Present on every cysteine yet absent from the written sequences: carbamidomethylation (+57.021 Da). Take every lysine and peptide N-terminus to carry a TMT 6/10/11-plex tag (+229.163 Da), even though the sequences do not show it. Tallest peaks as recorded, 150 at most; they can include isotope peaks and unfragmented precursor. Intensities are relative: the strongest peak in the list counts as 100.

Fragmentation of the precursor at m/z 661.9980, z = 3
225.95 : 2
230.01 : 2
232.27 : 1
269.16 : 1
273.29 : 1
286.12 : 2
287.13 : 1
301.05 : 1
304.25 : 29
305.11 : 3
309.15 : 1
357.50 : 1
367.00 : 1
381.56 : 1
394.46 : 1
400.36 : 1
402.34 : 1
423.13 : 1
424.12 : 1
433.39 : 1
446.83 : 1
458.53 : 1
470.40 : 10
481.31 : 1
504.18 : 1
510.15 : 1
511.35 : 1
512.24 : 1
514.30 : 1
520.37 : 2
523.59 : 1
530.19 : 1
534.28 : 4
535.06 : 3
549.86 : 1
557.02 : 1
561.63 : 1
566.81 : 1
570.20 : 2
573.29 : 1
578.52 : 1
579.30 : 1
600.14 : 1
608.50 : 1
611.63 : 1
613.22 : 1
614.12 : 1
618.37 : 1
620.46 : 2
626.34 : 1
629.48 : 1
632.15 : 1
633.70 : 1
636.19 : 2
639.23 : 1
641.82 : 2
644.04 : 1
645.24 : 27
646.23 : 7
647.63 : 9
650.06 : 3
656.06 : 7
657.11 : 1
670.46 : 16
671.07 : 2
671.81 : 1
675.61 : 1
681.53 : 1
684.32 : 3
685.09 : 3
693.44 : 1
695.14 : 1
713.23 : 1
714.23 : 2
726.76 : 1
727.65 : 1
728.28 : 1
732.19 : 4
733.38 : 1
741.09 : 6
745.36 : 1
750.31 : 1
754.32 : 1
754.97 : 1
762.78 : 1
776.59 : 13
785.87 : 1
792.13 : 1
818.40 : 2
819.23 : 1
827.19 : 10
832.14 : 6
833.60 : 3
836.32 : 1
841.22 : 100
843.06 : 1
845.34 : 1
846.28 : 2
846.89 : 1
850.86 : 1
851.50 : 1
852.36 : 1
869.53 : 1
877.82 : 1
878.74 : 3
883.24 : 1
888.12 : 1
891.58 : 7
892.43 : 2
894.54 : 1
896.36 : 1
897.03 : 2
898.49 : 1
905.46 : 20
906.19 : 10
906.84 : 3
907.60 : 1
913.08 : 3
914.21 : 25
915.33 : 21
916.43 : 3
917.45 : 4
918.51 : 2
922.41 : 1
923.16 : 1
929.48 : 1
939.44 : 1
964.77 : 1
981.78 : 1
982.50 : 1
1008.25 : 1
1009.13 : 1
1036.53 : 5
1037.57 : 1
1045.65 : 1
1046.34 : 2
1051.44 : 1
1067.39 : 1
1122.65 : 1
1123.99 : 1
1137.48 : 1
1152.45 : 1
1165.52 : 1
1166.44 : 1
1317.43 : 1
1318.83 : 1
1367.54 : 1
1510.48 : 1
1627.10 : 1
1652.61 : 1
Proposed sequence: ATQDSLAEATQLAEER, carrying a sodium ion in place of a proton (+21.982 Da) at an undetermined site
Estimated confidence: 0.90
Other possibilities: none
From protein: ATP-binding cassette sub-family B member 10, mitochondrial (Abcb10, Q9JI39); Protein positions: 307-322; Taxon: Mus musculus; Neutral mass: 1982.972 Da
Fragment annotation: 304.25 y2+, 846.28 y7+, 917.45 y8+, 670.46 y12++, 645.24 b4+, 534.28 b8++, 684.32 b11++, 741.09 b12++, 776.59 b13++, 841.22 b14++, 905.46 b15++, 714.23 b5-H2O+, 832.14 b14-H2O++, 656.06 prec-H2O+++, 646.23 b4+ M+1, 918.51 y8+ M+1

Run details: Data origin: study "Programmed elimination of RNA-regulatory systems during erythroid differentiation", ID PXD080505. Organisms in this study: Homo sapiens and Mus musculus. Digestion was done with trypsin. Fragmentation mode: CID. Fragment tolerance: 0.5 m/z.